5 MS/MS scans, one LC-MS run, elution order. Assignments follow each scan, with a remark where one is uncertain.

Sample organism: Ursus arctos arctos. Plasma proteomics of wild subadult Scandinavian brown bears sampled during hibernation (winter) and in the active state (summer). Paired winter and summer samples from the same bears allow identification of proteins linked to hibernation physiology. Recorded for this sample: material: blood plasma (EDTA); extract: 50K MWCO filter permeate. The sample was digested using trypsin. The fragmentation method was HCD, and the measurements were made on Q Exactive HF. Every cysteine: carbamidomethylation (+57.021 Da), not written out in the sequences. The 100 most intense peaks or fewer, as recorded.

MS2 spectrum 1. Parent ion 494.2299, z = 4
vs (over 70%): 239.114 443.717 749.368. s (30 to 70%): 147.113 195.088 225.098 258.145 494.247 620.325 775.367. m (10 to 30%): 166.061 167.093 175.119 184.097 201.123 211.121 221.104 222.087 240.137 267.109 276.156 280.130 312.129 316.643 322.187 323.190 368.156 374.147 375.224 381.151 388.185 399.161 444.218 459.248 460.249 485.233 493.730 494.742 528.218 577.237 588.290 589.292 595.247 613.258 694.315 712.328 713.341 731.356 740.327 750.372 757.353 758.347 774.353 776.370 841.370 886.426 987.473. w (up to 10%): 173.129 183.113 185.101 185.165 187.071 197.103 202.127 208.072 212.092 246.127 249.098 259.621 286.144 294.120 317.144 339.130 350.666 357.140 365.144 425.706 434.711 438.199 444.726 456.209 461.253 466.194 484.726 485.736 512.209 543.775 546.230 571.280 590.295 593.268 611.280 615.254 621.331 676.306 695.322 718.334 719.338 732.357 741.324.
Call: unidentified

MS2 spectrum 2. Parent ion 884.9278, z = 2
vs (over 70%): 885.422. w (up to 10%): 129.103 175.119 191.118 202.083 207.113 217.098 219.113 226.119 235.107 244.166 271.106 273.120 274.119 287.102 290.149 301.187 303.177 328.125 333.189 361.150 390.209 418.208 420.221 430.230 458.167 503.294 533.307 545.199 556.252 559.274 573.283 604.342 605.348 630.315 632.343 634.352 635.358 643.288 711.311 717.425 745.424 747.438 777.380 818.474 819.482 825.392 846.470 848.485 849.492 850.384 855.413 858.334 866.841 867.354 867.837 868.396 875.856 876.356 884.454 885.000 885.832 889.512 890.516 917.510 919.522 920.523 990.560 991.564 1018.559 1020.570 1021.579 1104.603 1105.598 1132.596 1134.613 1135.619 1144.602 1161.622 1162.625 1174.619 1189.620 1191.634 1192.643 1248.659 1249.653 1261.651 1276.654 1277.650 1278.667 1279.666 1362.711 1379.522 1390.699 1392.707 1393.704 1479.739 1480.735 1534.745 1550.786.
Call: FSGSNS[+27.9949]GNTATLTISGAR
Chance of being right: 80%
Alternatives: something else (20%)
Assigned peaks: y1 at 175.119 | y3 at 303.177 | y4 at 390.209 | y5 at 503.294 | y6 at 604.342 | y7 at 717.425 | y8 at 818.474 | y9 at 889.512 | y10 at 990.560 | y11 at 1104.603 | y12 at 1161.622 | y13 at 1276.654 | y14 at 1390.699 | y16 at 1534.745 | b2 at 235.107 | y12-NH3 at 1144.602 | y13-NH3 2+ at 630.315 | b2-H2O at 217.098 | b3-H2O at 274.119 | b4-H2O at 361.150 | a2 at 207.113 | int GNT at 273.120 | y6 M+1 at 605.348 | y8 M+1 at 819.482 | y9 M+1 at 890.516 | y10 M+1 at 991.564 | y11 M+1 at 1105.598 | y12 M+1 at 1162.625 | y13 M+1 at 1277.650

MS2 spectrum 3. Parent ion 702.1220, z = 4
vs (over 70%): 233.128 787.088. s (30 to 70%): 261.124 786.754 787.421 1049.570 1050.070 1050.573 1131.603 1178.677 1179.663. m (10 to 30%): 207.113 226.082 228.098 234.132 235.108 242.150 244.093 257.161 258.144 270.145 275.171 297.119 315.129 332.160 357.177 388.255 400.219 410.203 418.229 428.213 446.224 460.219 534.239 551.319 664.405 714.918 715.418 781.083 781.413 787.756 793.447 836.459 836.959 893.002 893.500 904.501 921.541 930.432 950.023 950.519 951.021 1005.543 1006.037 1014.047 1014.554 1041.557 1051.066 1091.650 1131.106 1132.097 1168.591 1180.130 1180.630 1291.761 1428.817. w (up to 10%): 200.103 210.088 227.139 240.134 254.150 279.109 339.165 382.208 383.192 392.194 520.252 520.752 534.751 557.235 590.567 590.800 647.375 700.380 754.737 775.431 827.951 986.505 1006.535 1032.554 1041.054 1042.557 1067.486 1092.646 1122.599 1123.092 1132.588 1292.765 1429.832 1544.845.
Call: ASSSLPYAQNLQDHLSGLKELYLQK via the M+2 peak
Chance of being right: 99%
Assigned peaks: y2 at 275.171 | y3 at 388.255 | y4 at 551.319 | y5 at 664.405 | y6 at 793.447 | y7 at 921.541 | y9 at 1091.650 | y10 at 1178.677 | y11 at 1291.761 | y12 at 1428.817 | y12 2+ at 714.918 | y14 2+ at 836.459 | y15 2+ at 893.002 | y16 2+ at 950.023 | y17 2+ at 1014.047 | y18 2+ at 1049.570 | y19 2+ at 1131.106 | y20 3+ at 786.754 | b5 at 446.224 | y2-H2O at 257.161 | y2-NH3 at 258.144 | y5-NH3 at 647.375 | y6-H2O at 775.431 | y14-NH3 2+ at 827.951 | y17-NH3 2+ at 1005.543 | y18-NH3 2+ at 1041.054 | y19-NH3 2+ at 1122.599 | b3-H2O at 228.098 | b4-H2O at 315.129 | b5-H2O at 428.213 | a5 at 418.229 | int PYA at 332.160 | int LQD at 357.177 | int PYAQ at 460.219 | y12 2+ M+1 at 715.418 | y20 3+ M+1 at 787.088 | y20 3+ M+2 at 787.421 | y20 3+ M+3 at 787.756 | y14 2+ M+1 at 836.959 | y15 2+ M+1 at 893.500 | y16 2+ M+1 at 950.519 | y16 2+ M+2 at 951.021 | y17-NH3 2+ M+1 at 1006.037 | y17-NH3 2+ M+2 at 1006.535 | y17 2+ M+1 at 1014.554 | y18-NH3 2+ M+1 at 1041.557 | y18 2+ M+1 at 1050.070 | y18 2+ M+2 at 1050.573 | y18 2+ M+3 at 1051.066 | y9 M+1 at 1092.646 | y19-NH3 2+ M+1 at 1123.092 | y19 2+ M+1 at 1131.603 | y19 2+ M+2 at 1132.097 | y11 M+1 at 1292.765

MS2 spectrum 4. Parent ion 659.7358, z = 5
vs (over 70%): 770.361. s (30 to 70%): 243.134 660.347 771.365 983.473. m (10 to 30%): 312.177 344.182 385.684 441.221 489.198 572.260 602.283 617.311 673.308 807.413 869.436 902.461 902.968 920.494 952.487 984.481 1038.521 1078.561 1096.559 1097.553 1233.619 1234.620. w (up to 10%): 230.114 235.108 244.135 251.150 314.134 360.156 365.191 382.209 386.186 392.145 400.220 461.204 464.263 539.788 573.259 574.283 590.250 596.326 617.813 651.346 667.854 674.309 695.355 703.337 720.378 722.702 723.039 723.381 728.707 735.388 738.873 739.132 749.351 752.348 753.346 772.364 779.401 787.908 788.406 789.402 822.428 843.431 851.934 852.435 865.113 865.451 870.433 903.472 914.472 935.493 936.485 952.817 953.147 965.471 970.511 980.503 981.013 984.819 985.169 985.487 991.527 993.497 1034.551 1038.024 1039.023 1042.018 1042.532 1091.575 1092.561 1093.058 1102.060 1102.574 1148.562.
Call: LETPDFELFKDGVTQELVHLNVPAM[+15.9949]E[+14.0157]HR
Chance of being right: 80%
Alternatives: something else (20%)
Assigned peaks: y2 at 312.177 | y5 at 673.308 | y6 at 770.361 | y6 2+ at 385.684 | y7 at 869.436 | y8 at 983.473 | y9 at 1096.559 | y10 at 1233.619 | y10 2+ at 617.311 | y13 2+ at 787.908 | y14 2+ at 851.934 | y15 2+ at 902.461 | y17 2+ at 980.503 | y18 2+ at 1038.024 | y19 2+ at 1102.060 | b2 at 243.134 | b3 at 344.182 | y6-H2O at 752.348 | y8-H2O at 965.471 | y13-NH3 2+ at 779.401 | y14-NH3 2+ at 843.431 | int TQ at 230.114 | int HL at 251.150 | int TPD at 314.134 | int PDF at 360.156 | int HLN at 365.191 | int NVPA at 382.209 | int DFE at 392.145 | int KDGV at 400.220 | int TPDF at 461.204 | int VHLN at 464.263 | int PDFE at 489.198 | int PDFEL at 602.283 | int PDFELF at 749.351 | b2 M+1 at 244.135 | y6 2+ M+1 at 386.186 | y10 2+ M+1 at 617.813 | y5 M+1 at 674.309 | y6-H2O M+1 at 753.346 | y6 M+1 at 771.365 | y6 M+2 at 772.364 | y13 2+ M+1 at 788.406 | y14 2+ M+1 at 852.435 | y7 M+1 at 870.433 | y15 2+ M+1 at 902.968 | y15 2+ M+2 at 903.472 | y17 2+ M+1 at 981.013 | y8 M+1 at 984.481 | y8 M+2 at 985.487 | y18 2+ M+1 at 1038.521 | y18 2+ M+2 at 1039.023 | y9 M+1 at 1097.553 | y10 M+1 at 1234.620

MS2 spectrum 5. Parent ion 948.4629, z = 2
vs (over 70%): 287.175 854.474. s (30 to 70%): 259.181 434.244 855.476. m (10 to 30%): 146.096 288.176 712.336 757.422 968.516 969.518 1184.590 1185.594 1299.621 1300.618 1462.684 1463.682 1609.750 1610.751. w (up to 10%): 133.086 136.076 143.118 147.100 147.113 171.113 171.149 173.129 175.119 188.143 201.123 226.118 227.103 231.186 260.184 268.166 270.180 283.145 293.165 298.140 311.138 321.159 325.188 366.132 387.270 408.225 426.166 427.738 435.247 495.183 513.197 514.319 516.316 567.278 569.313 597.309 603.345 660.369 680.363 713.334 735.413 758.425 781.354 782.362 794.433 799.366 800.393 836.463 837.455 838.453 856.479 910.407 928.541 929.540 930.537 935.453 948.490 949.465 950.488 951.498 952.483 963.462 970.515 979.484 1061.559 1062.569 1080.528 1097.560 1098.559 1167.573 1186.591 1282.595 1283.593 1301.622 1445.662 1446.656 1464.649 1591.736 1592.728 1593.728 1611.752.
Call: [+26.0157]-IFFYDSENPPGSEVIR
Chance of being right: 90%
Assigned peaks: y1 at 175.119 | y3 at 387.270 | y4 at 516.316 | y5 at 603.345 | y6 at 660.369 | y7 at 757.422 | y8 at 854.474 | y8 2+ at 427.738 | y9 at 968.516 | y10 at 1097.560 | y11 at 1184.590 | y12 at 1299.621 | y13 at 1462.684 | y14 at 1609.750 | b2 at 287.175 | b3 at 434.244 | b4 at 597.309 | b5 at 712.336 | b6 at 799.366 | y8-H2O at 836.463 | y8-NH3 at 837.455 | y9-NH3 at 951.498 | y10-NH3 at 1080.528 | y11-NH3 at 1167.573 | y12-NH3 at 1282.595 | y13-NH3 at 1445.662 | y14-H2O at 1591.736 | y14-NH3 at 1592.728 | b6-H2O at 781.354 | b7-H2O at 910.407 | a2 at 259.181 | a4 at 569.313 | int FY-CO at 283.145 | int FY at 311.138 | int YDS at 366.132 | int FYD at 426.166 | int FYDS at 513.197 | int PPGSEV at 567.278 | Y immonium at 136.076 | a2 M+1 at 260.184 | b2 M+1 at 288.176 | b3 M+1 at 435.247 | b5 M+1 at 713.334 | y7 M+1 at 758.425 | b6-H2O M+1 at 782.362 | y8-NH3 M+1 at 838.453 | y8 M+1 at 855.476 | y8 M+2 at 856.479 | y9 M+1 at 969.518 | y9 M+2 at 970.515 | y10 M+1 at 1098.559 | y11 M+1 at 1185.594 | y11 M+2 at 1186.591 | y12-NH3 M+1 at 1283.593 | y12 M+1 at 1300.618 | y12 M+2 at 1301.622 | y13-NH3 M+1 at 1446.656 | y13 M+1 at 1463.682 | y14-NH3 M+1 at 1593.728 | y14 M+1 at 1610.751 | y14 M+2 at 1611.752